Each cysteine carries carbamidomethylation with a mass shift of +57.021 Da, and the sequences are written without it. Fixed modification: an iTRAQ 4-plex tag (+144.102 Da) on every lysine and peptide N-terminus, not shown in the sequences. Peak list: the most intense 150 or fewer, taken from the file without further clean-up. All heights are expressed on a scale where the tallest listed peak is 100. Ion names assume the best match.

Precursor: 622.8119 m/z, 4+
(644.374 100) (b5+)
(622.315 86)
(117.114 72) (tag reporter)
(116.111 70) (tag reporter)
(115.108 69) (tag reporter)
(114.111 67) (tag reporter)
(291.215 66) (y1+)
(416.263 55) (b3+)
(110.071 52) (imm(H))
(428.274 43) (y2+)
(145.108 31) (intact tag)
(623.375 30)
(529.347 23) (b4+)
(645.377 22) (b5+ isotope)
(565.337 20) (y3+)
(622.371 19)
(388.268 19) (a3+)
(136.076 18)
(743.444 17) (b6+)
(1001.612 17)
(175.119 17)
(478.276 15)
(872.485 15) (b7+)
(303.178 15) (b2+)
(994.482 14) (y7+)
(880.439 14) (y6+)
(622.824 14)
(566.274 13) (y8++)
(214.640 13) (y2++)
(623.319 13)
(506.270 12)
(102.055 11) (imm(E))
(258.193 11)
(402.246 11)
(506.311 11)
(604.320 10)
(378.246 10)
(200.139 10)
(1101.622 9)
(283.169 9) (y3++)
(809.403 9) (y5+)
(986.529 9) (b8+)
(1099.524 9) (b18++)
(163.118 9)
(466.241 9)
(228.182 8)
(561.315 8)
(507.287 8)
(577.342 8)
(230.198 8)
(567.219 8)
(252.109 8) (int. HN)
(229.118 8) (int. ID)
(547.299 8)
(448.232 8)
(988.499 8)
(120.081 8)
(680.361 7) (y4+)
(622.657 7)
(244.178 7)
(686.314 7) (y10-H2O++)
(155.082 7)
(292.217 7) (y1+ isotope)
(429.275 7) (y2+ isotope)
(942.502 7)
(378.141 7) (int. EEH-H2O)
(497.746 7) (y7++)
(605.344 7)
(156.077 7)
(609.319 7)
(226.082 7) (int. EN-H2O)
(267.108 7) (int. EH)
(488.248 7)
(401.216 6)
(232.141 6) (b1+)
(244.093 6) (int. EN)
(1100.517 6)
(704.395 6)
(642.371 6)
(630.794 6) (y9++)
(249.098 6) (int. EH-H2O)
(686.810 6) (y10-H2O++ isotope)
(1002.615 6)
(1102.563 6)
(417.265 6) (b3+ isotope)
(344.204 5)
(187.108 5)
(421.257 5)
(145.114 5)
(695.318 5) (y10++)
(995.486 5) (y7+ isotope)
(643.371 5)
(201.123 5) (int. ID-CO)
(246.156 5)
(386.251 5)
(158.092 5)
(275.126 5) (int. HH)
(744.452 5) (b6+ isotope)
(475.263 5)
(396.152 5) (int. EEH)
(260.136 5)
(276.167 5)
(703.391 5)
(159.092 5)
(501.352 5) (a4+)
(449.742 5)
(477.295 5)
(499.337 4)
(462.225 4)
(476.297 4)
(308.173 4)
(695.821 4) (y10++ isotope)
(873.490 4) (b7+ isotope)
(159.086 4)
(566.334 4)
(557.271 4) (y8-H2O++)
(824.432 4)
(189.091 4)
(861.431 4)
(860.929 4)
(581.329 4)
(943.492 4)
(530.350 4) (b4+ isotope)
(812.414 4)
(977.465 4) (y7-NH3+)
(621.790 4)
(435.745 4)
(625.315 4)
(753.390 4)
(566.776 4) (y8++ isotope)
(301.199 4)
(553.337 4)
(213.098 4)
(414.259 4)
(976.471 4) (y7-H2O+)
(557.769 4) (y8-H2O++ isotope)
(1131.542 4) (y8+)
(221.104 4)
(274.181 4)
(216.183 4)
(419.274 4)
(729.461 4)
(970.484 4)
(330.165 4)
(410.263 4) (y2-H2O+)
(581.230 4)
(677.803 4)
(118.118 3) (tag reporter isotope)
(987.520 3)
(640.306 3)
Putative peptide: SALIDVENIEEHNAEDHHK
Probability: 99%
Molecular formula: C100[13C]6H166N30[15N]2O37
Calculated monoisotopic mass: 2487.2234 Da
Precursor error: -2.0 ppm
Matched intensity: 60%
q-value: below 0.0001
Protein: Disintegrin and metalloproteinase domain-containing protein 7 (Adam7, O35227)
Position in protein: 179-197
Observed mass: 2487.218 Da

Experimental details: Sample species: Mus musculus. Conditions of this sample: material: sperm; itraq mix: Cmtm4 knockout and wild type. The protease used was trypsin. Measured on Q Exactive.